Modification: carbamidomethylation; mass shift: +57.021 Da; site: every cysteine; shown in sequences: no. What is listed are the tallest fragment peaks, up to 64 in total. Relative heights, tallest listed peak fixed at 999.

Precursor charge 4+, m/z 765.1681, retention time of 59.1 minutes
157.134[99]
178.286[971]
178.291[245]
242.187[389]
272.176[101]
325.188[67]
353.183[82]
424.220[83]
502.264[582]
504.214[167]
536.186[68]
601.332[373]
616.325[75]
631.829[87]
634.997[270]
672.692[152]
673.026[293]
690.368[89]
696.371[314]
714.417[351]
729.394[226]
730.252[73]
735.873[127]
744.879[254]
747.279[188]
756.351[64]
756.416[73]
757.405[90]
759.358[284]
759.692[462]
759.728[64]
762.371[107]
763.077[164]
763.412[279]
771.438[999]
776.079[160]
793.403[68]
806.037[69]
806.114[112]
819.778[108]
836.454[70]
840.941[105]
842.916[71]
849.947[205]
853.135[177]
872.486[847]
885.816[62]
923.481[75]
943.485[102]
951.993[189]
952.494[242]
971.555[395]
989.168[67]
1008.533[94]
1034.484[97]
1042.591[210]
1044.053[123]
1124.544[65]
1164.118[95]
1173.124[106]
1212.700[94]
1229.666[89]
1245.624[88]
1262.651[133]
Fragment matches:
353.183,b4-NH3
424.220,b5-NH3
502.264,y4
601.332,y5
631.829,b14^2
714.417,y6
735.873,b16-H2O^2
744.879,b16^2
771.438,y7
793.403,b17^2
840.941,b18-H2O^2
849.947,b18^2
872.486,y8
923.481,b19^2
943.485,b20-NH3^2
951.993,b20^2
952.494,b20^2 M+1
971.555,y9
1008.533,b21^2
1042.591,y10
1044.053,b22^2
1164.118,b25-NH3^2
1212.700,y12
1245.624,b14-NH3
1262.651,b14
Call: QAGIALAGGHSIDAPEPIFGLAVTGIVPTER 0.90
Chemical formula: C137H221N37O42 | Precursor error: +4.5 ppm | Explained intensity: 48% | Backbone bonds with an ion: 13 of 30 | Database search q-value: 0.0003 | Protein match: Selenide, water dikinase (selD, P66794) | Position in protein: 131-161 | Neutral mass: 3056.643 Da | Order taken from the database: Q1-A14, P15-E16, P28-R31

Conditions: The sample is from Escherichia coli. Conditions of this sample: fraction: peptide SEC fraction 5. The protease used was trypsin. Instrument and fragmentation method: Orbitrap Fusion Lumos, HCD.